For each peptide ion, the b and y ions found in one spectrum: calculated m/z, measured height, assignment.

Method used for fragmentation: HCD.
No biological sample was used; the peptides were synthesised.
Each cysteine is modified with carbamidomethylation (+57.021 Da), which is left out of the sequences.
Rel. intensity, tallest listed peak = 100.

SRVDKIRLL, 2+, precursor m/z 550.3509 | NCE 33
132.102 <16.0> y1
244.140 <19.0> b2
245.186 <11.0> y2
401.287 <8.0> y3
428.262 <66.0> b7^2+
458.236 <94.0> b4
484.804 <19.0> b8^2+
506.835 <7.0> y8^2+
514.371 <10.0> y4
586.331 <10.0> b5
642.466 <100.0> y5
699.415 <9.0> b6
757.493 <26.0> y6
856.561 <41.0> y7

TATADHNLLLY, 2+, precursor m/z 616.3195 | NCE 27
173.092 <9.0> b2
182.081 <39.0> y1
274.140 <1.0> b3
295.165 <37.0> y2
356.156 <1.0> b7^2+
412.698 <14.0> b8^2+
469.241 <8.0> b9^2+
525.783 <2.0> b10^2+
597.263 <3.0> b6
711.306 <10.0> b7
824.390 <55.0> b8
937.474 <100.0> b9
958.499 <1.0> y8
1050.558 <26.0> b10
1059.547 <6.0> y9

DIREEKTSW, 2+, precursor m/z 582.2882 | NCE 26
205.097 <10.0> y1
292.129 <20.0> y2
480.243 <30.0> b8^2+
524.775 <100.0> y8^2+
771.400 <20.0> b6

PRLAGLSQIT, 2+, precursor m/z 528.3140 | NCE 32
120.066 <17.0> y1
233.150 <22.0> y2
254.161 <4.0> b2
304.698 <10.0> b6^2+
348.214 <15.0> b7^2+
367.245 <2.0> b3
412.243 <34.0> b8^2+
438.282 <5.0> b4
468.785 <5.0> b9^2+
495.304 <10.0> b5
608.388 <29.0> b6
695.420 <16.0> b7
823.478 <100.0> b8
936.562 <6.0> b9

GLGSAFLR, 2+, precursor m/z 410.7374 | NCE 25
171.113 <23.0> b2
175.119 <3.0> y1
228.134 <4.0> b3
288.203 <2.0> y2
435.271 <9.0> y3
506.309 <12.0> y4
593.341 <10.0> y5
650.362 <100.0> y6

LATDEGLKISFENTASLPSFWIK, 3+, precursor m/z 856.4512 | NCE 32
147.113 <10.0> y1
185.128 <25.0> b2
260.197 <7.0> y2
286.176 <6.0> b3
389.218 <9.0> y6^2+
401.203 <5.0> b4
446.276 <13.0> y3
530.246 <5.0> b5
587.267 <6.0> b6
593.345 <6.0> y4
632.340 <3.0> y11^2+
680.377 <7.0> y5
700.351 <12.0> b7
709.862 <2.0> b13^2+
760.386 <8.0> b14^2+
777.429 <100.0> y6
828.446 <9.0> b8
890.513 <15.0> y7
934.501 <3.0> y16^2+
941.530 <9.0> b9
977.545 <56.0> y8
1019.554 <3.0> y18^2+
1028.562 <9.0> b10
1048.583 <27.0> y9
1141.589 <2.0> y20^2+
1149.630 <7.0> y10
1175.631 <4.0> b11
1192.113 <3.0> y21^2+
1263.673 <6.0> y11
1304.673 <8.0> b12
1418.716 <3.0> b13
1626.816 <2.0> y14

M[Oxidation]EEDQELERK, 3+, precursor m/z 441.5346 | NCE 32
147.113 <10.0> y1
152.111 <13.0> y2^2+
216.632 <2.0> y3^2+
273.174 <35.0> y4^2+
277.085 <15.0> b2
303.214 <34.0> y2
337.695 <5.0> y5^2+
401.725 <19.0> y6^2+
406.128 <11.0> b3
432.257 <94.0> y3
459.238 <29.0> y7^2+
521.155 <13.0> b4
523.759 <25.0> y8^2+
545.341 <100.0> y4
588.281 <12.0> y9^2+
649.213 <5.0> b5
674.383 <42.0> y5
778.256 <2.0> b6
802.442 <7.0> y6
917.469 <7.0> y7

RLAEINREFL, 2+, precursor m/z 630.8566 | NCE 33
132.102 <23.0> y1
270.192 <13.0> b2
279.170 <49.0> y2
341.230 <17.0> b3
349.203 <3.0> b6^2+
408.213 <3.0> y3
427.254 <89.0> b7^2+
460.745 <7.0> y7^2+
470.272 <100.0> b4
491.775 <87.0> b8^2+
564.314 <13.0> y4
565.309 <46.0> b9^2+
583.356 <67.0> b5
678.357 <26.0> y5
697.399 <49.0> b6
791.441 <63.0> y6
853.500 <2.0> b7
920.484 <29.0> y7
991.521 <91.0> y8
1104.605 <79.0> y9